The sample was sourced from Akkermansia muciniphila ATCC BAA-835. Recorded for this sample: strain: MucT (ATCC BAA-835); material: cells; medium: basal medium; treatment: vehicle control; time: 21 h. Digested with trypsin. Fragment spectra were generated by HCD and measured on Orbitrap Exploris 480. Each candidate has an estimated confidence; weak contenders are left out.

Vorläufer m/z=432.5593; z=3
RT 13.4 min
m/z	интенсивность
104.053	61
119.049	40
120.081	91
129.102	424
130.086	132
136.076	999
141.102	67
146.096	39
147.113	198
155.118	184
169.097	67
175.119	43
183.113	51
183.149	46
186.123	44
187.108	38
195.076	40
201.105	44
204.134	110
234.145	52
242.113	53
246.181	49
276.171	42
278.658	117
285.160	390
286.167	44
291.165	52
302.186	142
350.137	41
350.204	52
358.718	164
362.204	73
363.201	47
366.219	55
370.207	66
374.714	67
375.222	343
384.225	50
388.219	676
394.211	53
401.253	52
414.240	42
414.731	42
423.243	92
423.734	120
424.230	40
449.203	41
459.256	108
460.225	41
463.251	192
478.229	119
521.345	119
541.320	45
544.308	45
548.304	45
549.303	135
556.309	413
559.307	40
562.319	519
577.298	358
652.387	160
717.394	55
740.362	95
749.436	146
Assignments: y1+ +K 147.113 | y2+ +S 234.145 | y3+ +G 291.165 | y4+ +P 388.219 | y5+ +A 459.256 | y6+ +P 556.309 | y6++ 278.658 | b3+ +KYA 363.201 | b4+ +D 478.229 | b5+ +V 577.298 | b6+ +Y 740.362 | y1-H2O+ 129.102 | y1-NH3+ 130.086 | y4-H2O+ 370.207 | a5+ 549.303 | int(PA-CO) 141.102 | int(PA) 169.097 | int(PGS) 242.113 | int(YAD) 350.137 | int(YADV) 449.203 | immonium Y 136.076
Proposed peptide: KYADVYPAPGSK 0.99
Modifications: none
Chemical formula: C60H90N14O18
Calculated mass: 1294.6558 Da
Bonds covered: 9 of 11